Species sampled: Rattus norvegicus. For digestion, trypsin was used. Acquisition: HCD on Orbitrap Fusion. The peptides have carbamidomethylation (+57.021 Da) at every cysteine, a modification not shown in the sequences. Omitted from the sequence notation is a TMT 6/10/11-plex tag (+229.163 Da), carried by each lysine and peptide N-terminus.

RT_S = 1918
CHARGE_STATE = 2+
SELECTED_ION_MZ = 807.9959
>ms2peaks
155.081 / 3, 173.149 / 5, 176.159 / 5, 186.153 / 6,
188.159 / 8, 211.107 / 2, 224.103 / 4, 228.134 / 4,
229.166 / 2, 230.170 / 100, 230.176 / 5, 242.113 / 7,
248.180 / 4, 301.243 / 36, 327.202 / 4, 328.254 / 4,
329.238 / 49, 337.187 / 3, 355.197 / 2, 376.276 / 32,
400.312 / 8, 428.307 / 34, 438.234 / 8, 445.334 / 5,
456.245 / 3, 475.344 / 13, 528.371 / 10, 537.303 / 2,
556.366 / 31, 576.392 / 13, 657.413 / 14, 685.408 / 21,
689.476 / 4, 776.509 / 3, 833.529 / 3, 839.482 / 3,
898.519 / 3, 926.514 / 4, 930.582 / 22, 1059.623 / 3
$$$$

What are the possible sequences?
* VVQEPGSLTVK | firm

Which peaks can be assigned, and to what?
376.276 (y_1+) | 475.344 (y_2+) | 576.392 (y_3+) | 689.476 (y_4+) | 776.509 (y_5+) | 833.529 (y_6+) | 930.582 (y_7+) | 1059.623 (y_8+) | 329.238 (b_1+) | 428.307 (b_2+) | 556.366 (b_3+) | 685.408 (b_4+) | 839.482 (b_6+) | 926.514 (b_7+) | 301.243 (a_1+) | 400.312 (a_2+) | 528.371 (a_3+) | 657.413 (a_4+) | 898.519 (a_7+) | 155.081 (PG internal) | 224.103 (PGS-H2O internal) | 228.134 (VQ internal) | 242.113 (PGS internal) | 355.197 (PGSL internal) | 456.245 (PGSLT internal) | 230.170 (intact tag)

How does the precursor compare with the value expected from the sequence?
Calculated m/z: 807.9952; error: +0.9 ppm.